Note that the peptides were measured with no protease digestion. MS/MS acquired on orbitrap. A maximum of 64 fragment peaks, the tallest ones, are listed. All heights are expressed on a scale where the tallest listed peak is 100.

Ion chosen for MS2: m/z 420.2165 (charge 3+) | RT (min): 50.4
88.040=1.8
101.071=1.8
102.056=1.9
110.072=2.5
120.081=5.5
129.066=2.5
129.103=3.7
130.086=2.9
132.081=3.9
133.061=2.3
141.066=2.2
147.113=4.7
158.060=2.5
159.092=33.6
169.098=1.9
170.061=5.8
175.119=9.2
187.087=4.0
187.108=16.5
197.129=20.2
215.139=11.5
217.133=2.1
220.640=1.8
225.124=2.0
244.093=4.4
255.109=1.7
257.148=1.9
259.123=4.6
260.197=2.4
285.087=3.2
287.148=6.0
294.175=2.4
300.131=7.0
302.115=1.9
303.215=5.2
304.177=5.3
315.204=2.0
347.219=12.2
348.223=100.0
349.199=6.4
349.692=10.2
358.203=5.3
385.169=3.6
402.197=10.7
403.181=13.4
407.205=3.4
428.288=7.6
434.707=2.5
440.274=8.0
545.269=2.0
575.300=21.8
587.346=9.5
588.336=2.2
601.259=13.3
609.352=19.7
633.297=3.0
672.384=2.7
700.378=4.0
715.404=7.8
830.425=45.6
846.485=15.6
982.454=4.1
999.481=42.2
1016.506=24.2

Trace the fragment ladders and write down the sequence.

The neutral mass calculated from the precursor m/z 420.2165 and charge 3+ is 1257.628 Da.

y-ion ladder, read starting at the C-terminus, from H2O plus a proton (19.018):
y1 175.119: +156.101 = R
y2 303.215: +128.096 = K
y3 440.274: +137.059 = H
y4 587.346: +147.072 = F
y5 715.404: +128.058 = Q
y6 830.425: +115.021 = D
y7 1016.506: +186.081 = W
What remains between the final y ion and the whole peptide (MH+)? 242.13 = a gap that fits E + L/I, or K + N (order open)

These steps get as far as [242.13 Da]WDQFHKR, leaving the gaps open.

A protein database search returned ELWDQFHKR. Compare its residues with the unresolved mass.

242.13 = EL (calculated 242.127)
Calculated mass 1257.625 Da; observed 1257.628 Da.

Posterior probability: 99%
Peak annotations:
y1+	175.12
y2+	303.22
y3+	440.27
y3++	220.64
y4+	587.35
y4++	294.18
y5+	715.40
y5++	358.20
y6+	830.43
y7+	1016.51
y5-NH3++	349.69
y6-NH3++	407.21
y7-NH3+	999.48
b2-H2O+	225.12
a1+	102.06
a2+	215.14
immonium D	88.04
immonium Q	101.07
immonium H	110.07
immonium F	120.08
immonium W	159.09